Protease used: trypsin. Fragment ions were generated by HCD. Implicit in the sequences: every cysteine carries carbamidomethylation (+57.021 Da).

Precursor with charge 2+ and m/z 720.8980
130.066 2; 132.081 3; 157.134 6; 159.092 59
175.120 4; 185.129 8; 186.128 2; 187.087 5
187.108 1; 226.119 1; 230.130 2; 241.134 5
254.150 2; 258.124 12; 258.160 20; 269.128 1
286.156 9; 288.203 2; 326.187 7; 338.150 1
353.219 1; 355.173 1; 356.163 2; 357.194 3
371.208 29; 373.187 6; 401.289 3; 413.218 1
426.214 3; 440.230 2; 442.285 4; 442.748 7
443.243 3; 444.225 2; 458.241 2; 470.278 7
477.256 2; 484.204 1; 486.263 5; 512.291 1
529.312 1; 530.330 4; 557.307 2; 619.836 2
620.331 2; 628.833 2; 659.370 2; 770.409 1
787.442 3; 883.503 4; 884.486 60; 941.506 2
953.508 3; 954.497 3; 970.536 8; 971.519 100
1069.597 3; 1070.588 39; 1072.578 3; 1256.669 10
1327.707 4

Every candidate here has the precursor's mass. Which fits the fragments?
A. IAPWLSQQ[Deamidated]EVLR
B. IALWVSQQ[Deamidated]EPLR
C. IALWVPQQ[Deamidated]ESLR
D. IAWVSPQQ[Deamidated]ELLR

Answer: D

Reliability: 0.95
Marked peaks:
mz,ion
175.120,y1 +R
288.203,y2 +L
401.289,y3 +L
530.330,y4 +E
659.370,y5 +Q[Deamidated]
884.486,y7 +PQ
442.748,y7^2
971.519,y8 +S
486.263,y8^2
1070.588,y9 +V
1256.669,y10 +W
628.833,y10^2
1327.707,y11 +A
185.129,b2 +IA
371.208,b3 +W
470.278,b4 +V
557.307,b5 +S
770.409,y6-NH3
953.508,y8-H2O
954.497,y8-NH3
477.256,y8-H2O^2
619.836,y10-H2O^2
157.134,a2
442.285,a4
529.312,a5
187.108,int(VS)
226.119,int(PQ)
230.130,int(AW-CO)
258.124,int(AW)
258.160,int(WV-CO)
286.156,int(WV)
357.194,int(AWV)
373.187,int(WVS)
444.225,int(AWVS)
484.204,int(PQQ[Deamidated]E)
159.092,immonium W